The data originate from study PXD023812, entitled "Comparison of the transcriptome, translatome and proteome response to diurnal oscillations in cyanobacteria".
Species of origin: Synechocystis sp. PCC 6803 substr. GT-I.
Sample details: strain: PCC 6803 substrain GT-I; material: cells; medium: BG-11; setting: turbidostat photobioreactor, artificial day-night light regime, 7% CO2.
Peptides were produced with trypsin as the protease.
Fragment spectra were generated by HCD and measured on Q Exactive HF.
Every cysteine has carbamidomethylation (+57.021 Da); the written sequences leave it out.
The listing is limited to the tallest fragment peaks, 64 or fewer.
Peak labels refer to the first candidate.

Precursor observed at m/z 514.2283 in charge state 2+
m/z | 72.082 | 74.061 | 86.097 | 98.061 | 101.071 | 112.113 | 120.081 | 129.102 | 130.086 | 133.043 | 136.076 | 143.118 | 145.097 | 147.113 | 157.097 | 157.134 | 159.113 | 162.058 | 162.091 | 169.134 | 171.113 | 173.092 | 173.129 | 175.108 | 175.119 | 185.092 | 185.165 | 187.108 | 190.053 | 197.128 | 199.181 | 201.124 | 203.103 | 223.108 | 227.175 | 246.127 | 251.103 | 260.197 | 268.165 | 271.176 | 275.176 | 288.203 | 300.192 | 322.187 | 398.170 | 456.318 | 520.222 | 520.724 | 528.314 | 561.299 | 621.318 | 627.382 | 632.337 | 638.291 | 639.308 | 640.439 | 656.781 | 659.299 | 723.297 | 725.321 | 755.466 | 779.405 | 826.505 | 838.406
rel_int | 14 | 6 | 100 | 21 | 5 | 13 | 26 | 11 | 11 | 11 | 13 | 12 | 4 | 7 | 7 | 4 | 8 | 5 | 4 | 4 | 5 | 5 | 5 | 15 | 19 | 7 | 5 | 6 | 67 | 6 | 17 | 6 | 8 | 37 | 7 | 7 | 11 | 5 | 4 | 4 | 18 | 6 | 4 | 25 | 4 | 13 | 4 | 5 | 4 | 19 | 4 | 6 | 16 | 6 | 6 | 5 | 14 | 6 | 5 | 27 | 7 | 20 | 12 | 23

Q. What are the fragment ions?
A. y1 +R 175.119, y2 +F 322.187, y5 +SND 638.291, y6 +S 725.321, y7 +I 838.406, b1 +[Acetyl]-M[Oxidation] 190.053, a1 162.058, imm L/I 86.097, imm F 120.081

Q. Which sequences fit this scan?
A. [Acetyl]-M[Oxidation]ISSNDFR
Estimated confidence: very strong, 99%
Likely interfering peptide: TTADALPVLK (2+, m/z 514.80): y1 147.113, b2 203.103, y2 260.197, y4 456.318, y6 640.439, y7 755.466, y8 826.505